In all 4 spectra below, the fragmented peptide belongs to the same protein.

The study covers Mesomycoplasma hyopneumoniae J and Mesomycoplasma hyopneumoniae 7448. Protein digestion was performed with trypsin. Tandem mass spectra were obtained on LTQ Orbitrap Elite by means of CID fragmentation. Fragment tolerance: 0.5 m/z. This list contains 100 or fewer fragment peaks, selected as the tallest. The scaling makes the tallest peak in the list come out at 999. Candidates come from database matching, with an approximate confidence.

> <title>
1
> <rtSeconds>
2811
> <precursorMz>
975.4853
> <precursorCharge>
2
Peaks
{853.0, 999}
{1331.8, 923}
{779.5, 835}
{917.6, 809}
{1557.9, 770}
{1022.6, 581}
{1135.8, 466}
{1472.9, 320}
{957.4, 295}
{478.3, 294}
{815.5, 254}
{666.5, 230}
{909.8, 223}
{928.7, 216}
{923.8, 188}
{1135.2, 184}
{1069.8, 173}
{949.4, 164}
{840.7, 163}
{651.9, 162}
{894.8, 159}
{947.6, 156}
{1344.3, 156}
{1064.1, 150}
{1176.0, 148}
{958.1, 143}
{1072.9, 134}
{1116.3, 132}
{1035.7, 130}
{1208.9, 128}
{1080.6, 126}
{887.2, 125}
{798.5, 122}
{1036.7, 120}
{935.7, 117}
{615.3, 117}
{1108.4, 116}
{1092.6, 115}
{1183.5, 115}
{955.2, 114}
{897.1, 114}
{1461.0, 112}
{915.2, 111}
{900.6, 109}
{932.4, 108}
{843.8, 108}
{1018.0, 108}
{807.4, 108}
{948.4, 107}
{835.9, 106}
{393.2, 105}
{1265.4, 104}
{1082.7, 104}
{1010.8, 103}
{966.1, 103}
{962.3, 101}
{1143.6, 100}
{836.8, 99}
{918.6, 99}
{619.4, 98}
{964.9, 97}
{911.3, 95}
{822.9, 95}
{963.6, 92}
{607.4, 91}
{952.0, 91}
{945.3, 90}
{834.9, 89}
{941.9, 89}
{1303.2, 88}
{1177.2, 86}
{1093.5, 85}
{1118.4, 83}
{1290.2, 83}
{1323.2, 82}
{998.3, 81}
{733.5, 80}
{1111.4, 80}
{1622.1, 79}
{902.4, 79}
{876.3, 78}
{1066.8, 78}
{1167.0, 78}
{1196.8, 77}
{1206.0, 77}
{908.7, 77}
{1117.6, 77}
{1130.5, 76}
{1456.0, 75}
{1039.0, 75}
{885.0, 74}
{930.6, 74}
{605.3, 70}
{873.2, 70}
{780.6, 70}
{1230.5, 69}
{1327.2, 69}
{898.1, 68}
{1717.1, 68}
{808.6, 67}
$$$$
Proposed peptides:
1. MNFPEPVISQSLEPFSK (0.99)
Ion assignments: b3 393.2 | y4 478.3 | y5 607.4 | b5 619.4 | y12++ 666.5 | y14++ 779.5 | b7-NH3 798.5 | y7 807.4 | y7 M+1 808.6 | b7 815.5 | y15++ 853.0 | a8 900.6 | y8-H2O 917.6 | b8 928.7 | y8 935.7 | y9 1022.6 | y10-H2O 1117.6 | y10 1135.8 | b10 1143.6 | b11 1230.5 | y12 1331.8 | y13 1461.0 | b13 1472.9 | y14 1557.9 | b15 1717.1

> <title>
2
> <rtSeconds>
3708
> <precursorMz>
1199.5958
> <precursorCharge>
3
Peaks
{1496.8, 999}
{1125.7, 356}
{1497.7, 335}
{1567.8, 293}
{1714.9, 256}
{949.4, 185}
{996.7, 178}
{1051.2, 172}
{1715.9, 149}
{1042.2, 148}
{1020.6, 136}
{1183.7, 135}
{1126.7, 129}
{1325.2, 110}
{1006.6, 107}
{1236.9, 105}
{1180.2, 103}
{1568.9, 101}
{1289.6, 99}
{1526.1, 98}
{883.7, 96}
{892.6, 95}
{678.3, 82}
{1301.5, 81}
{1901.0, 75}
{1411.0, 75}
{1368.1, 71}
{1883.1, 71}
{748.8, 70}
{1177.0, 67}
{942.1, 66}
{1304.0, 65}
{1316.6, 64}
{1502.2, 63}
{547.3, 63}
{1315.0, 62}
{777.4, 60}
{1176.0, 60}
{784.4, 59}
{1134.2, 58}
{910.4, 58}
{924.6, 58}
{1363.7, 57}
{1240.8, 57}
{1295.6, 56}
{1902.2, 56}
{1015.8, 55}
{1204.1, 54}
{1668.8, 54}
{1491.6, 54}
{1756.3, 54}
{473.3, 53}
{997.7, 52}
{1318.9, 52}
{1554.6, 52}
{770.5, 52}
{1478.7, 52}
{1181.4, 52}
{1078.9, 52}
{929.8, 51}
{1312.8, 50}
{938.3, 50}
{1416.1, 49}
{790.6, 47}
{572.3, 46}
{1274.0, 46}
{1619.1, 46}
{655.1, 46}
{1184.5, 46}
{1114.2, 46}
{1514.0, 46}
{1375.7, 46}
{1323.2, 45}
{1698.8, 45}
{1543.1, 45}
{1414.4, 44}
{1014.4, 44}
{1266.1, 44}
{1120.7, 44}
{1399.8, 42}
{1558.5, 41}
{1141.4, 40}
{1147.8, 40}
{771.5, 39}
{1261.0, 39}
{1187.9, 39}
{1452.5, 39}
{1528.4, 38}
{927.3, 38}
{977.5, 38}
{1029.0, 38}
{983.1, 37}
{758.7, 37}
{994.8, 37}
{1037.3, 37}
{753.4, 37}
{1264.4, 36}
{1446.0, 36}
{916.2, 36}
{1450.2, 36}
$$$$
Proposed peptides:
1. ARDAVGTVLLEPIM[Oxidation]DVSVFAPSEYAGDVMGDLSR (0.98)
Ion assignments: y5 547.3 | y6 678.3 | b8 770.5 | y7 777.4 | b9 883.7 | y8 892.6 | y9 949.4 | b10 996.7 | b10 M+1 997.7 | b19-H2O++ 1006.6 | b19++ 1015.8 | y10 1020.6 | b20-H2O++ 1042.2 | b20++ 1051.2 | b11 1125.7 | b11 M+1 1126.7 | y11 1183.7 | y23++ 1236.9 | b24++ 1289.6 | y24++ 1301.5 | b13-NH3 1318.9 | b25++ 1325.2 | y13 1399.8 | y26++ 1414.4 | y14-H2O 1478.7 | y14 1496.8 | y14 M+1 1497.7 | b29++ 1526.1 | y15 1567.8 | y15 M+1 1568.9 | y16 1714.9 | y16 M+1 1715.9 | b18 1883.1 | y18 1901.0

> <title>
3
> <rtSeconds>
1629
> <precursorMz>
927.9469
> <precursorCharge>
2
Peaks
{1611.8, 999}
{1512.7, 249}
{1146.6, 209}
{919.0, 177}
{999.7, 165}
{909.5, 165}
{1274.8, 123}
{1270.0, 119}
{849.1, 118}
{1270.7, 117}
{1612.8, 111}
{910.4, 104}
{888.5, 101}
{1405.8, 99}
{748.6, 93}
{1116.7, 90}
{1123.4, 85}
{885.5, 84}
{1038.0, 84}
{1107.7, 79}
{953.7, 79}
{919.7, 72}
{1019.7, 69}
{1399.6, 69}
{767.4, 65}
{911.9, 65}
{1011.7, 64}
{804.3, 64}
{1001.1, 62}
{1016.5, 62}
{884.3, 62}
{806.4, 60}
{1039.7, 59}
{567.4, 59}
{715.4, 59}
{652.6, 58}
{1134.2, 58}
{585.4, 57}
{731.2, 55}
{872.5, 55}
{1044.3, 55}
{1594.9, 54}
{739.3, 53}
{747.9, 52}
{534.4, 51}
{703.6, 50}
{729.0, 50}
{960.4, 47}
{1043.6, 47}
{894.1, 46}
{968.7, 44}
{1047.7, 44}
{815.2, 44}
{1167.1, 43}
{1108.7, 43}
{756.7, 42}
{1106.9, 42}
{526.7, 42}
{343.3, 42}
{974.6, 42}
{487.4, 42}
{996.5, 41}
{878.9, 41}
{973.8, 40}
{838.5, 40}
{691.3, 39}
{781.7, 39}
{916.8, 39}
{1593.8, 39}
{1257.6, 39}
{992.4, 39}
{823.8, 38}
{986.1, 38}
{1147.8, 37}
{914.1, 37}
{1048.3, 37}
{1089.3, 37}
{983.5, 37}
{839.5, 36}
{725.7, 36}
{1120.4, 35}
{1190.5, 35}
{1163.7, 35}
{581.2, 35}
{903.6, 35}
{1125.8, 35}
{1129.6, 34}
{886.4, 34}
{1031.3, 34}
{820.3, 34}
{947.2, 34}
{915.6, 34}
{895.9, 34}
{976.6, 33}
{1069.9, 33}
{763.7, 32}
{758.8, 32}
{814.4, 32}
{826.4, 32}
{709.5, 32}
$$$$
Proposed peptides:
1. GTYQMQFNHYEIVPK (0.99)
Ion assignments: y3 343.3 | y5-H2O 567.4 | b5 581.2 | y5 585.4 | b6-H2O 691.3 | b6 709.5 | y6 748.6 | b7-H2O 838.5 | y13++ 849.1 | y7 885.5 | y7 M+1 886.4 | precursor-H2O++ 919.0 | y8 999.7 | b9 1107.7 | b9 M+1 1108.7 | y9 1146.6 | b10 1270.7 | y10 1274.8 | b11 1399.6 | y11 1405.8 | b12 1512.7 | b13-H2O 1593.8 | b13-NH3 1594.9 | b13 1611.8 | b13 M+1 1612.8

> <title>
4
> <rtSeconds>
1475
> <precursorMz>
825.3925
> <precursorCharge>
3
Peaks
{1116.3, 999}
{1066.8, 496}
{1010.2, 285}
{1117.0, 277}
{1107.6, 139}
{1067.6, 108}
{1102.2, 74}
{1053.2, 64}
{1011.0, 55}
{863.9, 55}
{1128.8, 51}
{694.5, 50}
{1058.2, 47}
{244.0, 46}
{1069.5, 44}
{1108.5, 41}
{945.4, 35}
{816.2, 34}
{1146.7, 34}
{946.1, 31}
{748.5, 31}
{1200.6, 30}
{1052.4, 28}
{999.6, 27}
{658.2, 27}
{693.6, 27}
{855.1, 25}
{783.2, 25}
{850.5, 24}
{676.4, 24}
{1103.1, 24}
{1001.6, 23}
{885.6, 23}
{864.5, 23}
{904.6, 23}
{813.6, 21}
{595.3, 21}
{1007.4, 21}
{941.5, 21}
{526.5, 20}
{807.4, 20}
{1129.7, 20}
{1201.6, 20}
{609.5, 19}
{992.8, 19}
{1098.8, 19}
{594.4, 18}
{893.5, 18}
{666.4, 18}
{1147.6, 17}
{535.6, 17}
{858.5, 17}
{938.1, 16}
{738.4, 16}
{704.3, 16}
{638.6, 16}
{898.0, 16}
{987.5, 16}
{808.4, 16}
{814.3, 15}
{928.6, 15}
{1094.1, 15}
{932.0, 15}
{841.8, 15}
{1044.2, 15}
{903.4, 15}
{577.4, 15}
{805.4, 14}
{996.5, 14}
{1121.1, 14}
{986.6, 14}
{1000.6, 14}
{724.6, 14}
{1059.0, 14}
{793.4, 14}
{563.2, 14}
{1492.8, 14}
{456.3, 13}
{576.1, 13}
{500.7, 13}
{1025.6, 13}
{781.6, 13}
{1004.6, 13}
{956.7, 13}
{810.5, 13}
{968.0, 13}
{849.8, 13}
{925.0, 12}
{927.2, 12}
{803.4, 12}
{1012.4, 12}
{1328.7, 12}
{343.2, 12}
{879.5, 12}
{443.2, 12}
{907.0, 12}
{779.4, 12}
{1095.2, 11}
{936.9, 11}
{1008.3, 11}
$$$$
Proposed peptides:
1. SMTSGRGTYQMQFNHYEIVPK (0.99)
Ion assignments: y11-H2O++ 694.5 | y6 748.5 | b15-H2O++ 855.1 | b15++ 863.9 | y7 885.6 | b9 941.5 | b16++ 945.4 | y8 999.6 | y8 M+1 1000.6 | b17++ 1010.2 | b18++ 1066.8 | b10 1069.5 | b19++ 1116.3 | y9 1146.7 | y9 M+1 1147.6 | b11 1200.6 | b11 M+1 1201.6

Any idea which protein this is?
Elongation factor G (fusA, Q4AAQ6, Mesomycoplasma hyopneumoniae).

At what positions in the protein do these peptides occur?
MNFPEPVISQSLEPFSK (399-415), ARDAVGTVLLEPIMDVSVFAPSEYAGDVMGDLSR (589-622), SMTSGRGTYQMQFNHYEIVPK (658-678), GTYQMQFNHYEIVPK (664-678).

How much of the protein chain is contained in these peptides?
Coverage by residue: 72 of 694 (10%).